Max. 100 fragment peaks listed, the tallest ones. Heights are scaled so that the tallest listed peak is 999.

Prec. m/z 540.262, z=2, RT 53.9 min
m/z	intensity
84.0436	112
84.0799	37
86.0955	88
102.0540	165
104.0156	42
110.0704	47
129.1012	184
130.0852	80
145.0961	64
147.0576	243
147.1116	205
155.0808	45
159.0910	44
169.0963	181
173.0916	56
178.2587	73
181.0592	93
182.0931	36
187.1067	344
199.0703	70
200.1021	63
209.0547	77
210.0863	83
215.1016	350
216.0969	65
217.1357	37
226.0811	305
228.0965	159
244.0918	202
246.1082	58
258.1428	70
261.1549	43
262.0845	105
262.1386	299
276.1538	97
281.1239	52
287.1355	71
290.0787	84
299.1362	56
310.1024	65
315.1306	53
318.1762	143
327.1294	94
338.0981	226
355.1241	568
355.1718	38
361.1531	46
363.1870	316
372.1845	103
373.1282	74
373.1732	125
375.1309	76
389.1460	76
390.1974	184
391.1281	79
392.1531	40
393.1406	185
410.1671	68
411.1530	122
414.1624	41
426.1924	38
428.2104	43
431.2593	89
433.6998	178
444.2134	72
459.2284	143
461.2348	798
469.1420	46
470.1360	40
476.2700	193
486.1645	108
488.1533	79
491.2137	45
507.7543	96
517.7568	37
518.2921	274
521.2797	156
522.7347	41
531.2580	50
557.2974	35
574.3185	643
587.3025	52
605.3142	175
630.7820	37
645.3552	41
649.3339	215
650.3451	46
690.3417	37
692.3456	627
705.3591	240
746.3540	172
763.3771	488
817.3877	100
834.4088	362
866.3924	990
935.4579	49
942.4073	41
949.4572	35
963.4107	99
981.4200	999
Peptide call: GSTANMSLGGGK (prob. 0.99)
Modified residues: none; Calculated monoisotopic mass: 1078.5077 Da; Bond coverage: 9 of 11; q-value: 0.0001; Neutral mass: 1078.509 Da; Residues the ladder does not order: G1-S2
Identified fragments:
84.0799 → Imm-K-NH3
86.0955 → Imm-L/I
129.1012 → y1-H2O
130.0852 → y1-NH3
147.1116 → y1
187.1067 → y2-NH3
228.0965 → b3-H2O
246.1082 → b3
258.1428 → int SLG
261.1549 → y3
287.1355 → int TAN
299.1362 → b4-H2O
318.1762 → y4
414.1624 → b5-NH3
431.2593 → y5
459.2284 → y10-H2O^2+
518.2921 → y6
531.2580 → precursor-H2O^2+
649.3339 → y7
746.3540 → y8-NH3
763.3771 → y8
817.3877 → y9-NH3
834.4088 → y9
935.4579 → y10
Likely co-fragmented peptide: ENEMLAQDK (2+, m/z 539.25): b2 244.0918, y2 262.1386, y3 390.1974, y4 461.2348, y5 574.3185, y6 705.3591

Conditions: Sample conditions: organism: Saccharomyces cerevisiae. Protease used: trypsin. The method of fragmentation was HCD.